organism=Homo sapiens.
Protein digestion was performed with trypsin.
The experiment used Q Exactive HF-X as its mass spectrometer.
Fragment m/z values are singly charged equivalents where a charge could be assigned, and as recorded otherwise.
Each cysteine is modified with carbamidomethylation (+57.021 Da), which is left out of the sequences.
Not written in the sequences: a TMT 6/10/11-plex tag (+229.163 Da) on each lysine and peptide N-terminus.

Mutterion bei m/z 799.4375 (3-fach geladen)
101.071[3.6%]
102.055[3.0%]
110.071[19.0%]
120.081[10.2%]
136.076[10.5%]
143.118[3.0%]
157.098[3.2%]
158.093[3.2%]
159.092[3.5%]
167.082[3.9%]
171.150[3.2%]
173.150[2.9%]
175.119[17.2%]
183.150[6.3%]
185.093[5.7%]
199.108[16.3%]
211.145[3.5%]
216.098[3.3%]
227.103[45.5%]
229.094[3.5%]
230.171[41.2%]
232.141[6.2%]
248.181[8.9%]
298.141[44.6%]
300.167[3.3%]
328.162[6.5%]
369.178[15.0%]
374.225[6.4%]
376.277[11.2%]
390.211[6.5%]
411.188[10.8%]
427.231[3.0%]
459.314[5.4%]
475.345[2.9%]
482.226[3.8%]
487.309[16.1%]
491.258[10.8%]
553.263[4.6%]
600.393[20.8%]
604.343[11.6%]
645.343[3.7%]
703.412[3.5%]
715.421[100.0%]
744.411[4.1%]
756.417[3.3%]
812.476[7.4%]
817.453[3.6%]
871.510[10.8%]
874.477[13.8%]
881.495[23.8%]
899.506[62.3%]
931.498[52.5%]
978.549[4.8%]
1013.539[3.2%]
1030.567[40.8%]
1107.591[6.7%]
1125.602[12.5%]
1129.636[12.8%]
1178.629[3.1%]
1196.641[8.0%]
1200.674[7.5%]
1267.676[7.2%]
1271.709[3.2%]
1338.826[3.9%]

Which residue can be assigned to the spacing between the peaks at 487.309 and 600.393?
The interval measures 113.084 and matches leucine or isoleucine (L/I), residue mass 113.084.

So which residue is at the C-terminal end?
It is arginine (R).

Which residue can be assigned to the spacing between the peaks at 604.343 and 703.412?
Here the gap is 99.069, a match for valine (V) with its residue mass of 99.068.

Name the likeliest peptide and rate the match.
GSILDPSPEAAVVGGNVLTSQR, probability 99%

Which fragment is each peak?
101.071 Imm-Q | 102.055 Imm-E | 157.098 VG internal | 158.093 y1-NH3 | 167.082 PS-H2O internal | 175.119 y1 | 185.093 PS internal | 199.108 PE-CO internal | 216.098 SQ internal | 227.103 PE internal | 229.094 GGN internal | 230.171 intact tag | 298.141 PEA internal | 328.162 VGGN internal | 369.178 PEAA internal | 374.225 b2 | 390.211 y3 | 411.188 PSPE internal | 459.314 a3 | 482.226 PSPEA internal | 487.309 b3 | 491.258 y4 | 553.263 PSPEAA internal | 600.393 b4 | 604.343 y5 | 703.412 y6 | 715.421 b5 | 812.476 b6 | 817.453 y7 | 871.510 a7 | 874.477 y8 | 881.495 b7-H2O | 899.506 b7 | 931.498 y9 | 978.549 b8-H2O | 1013.539 y10-NH3 | 1030.567 y10 | 1107.591 b9-H2O | 1125.602 b9 | 1129.636 y11 | 1178.629 b10-H2O | 1196.641 b10 | 1200.674 y12 | 1267.676 b11 | 1271.709 y13